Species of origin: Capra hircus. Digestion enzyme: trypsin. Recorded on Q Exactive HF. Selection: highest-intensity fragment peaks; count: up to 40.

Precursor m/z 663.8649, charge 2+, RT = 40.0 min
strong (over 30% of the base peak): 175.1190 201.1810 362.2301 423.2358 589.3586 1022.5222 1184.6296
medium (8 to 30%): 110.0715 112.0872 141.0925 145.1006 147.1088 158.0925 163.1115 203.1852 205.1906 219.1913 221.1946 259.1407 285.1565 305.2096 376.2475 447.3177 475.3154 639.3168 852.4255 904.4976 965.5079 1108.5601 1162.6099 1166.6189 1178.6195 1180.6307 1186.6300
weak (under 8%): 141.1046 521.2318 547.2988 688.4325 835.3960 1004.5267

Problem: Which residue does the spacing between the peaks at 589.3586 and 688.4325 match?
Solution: Gap of 99.0739 observed, consistent with residue mass 99.0684 for valine (V).

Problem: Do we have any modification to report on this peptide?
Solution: The answer is yes: an iTRAQ 8-plex tag on the N-terminus.

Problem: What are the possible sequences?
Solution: [iTRAQ8plex]-GINVTDFTR
Confidence: confident

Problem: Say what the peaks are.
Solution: 112.09: Imm-R-NH3 | 158.09: y1-NH3 | 175.12: y1 | 259.14: y2-NH3 | 362.23: b1 | 423.24: y3 | 447.32: a2 | 475.32: b2 | 521.23: y4-NH3 | 589.36: b3 | 639.32: y5 | 688.43: b4 | 835.40: y7-NH3 | 852.43: y7 | 904.50: b6 | 965.51: y8